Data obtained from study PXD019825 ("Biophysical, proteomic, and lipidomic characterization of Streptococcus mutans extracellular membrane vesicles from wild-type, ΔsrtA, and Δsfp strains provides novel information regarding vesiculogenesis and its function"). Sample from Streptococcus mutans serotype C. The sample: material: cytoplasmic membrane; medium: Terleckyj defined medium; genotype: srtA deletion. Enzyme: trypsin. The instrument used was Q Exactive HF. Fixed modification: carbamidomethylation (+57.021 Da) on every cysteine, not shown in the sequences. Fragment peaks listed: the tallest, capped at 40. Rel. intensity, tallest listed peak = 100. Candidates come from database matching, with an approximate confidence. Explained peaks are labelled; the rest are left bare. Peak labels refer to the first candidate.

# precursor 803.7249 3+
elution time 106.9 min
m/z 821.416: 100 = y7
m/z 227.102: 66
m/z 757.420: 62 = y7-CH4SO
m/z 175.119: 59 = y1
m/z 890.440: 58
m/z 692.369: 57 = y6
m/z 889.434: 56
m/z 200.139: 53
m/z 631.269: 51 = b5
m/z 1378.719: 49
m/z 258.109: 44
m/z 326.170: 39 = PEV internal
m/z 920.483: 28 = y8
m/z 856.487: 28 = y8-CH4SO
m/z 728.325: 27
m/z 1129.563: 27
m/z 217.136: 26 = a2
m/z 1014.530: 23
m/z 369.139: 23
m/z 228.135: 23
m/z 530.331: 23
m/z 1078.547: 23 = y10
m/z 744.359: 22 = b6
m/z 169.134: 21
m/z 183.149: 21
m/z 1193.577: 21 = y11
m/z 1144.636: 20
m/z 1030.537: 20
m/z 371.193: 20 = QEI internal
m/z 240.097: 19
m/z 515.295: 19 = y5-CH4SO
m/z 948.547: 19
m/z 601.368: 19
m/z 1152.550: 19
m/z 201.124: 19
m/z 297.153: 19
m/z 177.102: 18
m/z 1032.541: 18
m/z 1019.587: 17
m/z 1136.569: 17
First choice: IMEQEIPEVFDGTVEIM(+15.99)SVAR (90%)
Modifications: oxidation on M17
Formula: C104H169N25O36S2
Monoisotopic mass: 2408.1603 Da
Error: -3.1 ppm
Matched intensity: 43%
Backbone bonds with an ion: 8 of 20